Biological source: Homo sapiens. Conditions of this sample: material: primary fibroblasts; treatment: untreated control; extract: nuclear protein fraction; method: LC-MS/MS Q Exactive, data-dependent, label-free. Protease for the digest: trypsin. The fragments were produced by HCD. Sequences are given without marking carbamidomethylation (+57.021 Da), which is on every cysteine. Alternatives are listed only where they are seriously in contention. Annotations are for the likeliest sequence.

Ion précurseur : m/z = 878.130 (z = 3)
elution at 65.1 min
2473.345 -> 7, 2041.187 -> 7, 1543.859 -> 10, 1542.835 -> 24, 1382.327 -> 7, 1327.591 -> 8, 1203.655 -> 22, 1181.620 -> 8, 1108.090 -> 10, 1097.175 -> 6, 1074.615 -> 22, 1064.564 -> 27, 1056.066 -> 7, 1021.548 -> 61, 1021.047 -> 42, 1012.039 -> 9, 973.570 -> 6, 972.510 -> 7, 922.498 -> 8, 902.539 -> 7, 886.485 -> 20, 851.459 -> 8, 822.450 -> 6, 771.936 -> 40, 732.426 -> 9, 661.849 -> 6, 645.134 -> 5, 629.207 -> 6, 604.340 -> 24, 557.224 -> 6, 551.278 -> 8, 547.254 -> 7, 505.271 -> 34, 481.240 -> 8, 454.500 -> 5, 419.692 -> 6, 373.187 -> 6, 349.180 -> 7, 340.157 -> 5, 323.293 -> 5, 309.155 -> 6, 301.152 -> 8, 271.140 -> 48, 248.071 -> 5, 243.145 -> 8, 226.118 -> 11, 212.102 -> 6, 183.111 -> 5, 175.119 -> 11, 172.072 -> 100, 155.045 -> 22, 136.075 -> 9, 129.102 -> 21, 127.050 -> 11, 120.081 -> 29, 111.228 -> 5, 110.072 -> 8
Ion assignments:
mz,ion
175.119,y_1+ +R
349.180,y_3+ +SS
505.271,y_5+ +GV
604.340,y_6+ +V
732.426,y_7+ +K
902.539,y_9+ +GL
973.570,y_10+ +A
1074.615,y_11+ +T
1203.655,y_12+ +E
1542.835,y_15+ +PNK
771.936,y_15++
822.450,y_16++ +T
886.485,y_18++ +AG
972.510,y_20++ +TA
1021.047,y_21++ +P
1108.090,y_23++ +SS
1181.620,y_24++ +F
172.072,b_2+ +GN
271.140,b_3+ +V
1064.564,b_22++
1012.039,y_21-H2O++
1056.066,y_22-NH3++
155.045,b_2-NH3+
243.145,a_3+
212.102,int. PN
301.152,int. TAAG
120.081,imm. F
1021.548,y_21++ isotope
Sequence: GNVFSSPTAAGTPNKETAGLKVGVSSR [very strong]
Modified residues: none
Molecular formula: C112H186N34O39
Intensity explained: 74%
Bonds covered: 17 of 26
Protein: Caldesmon (CALD1, Q05682)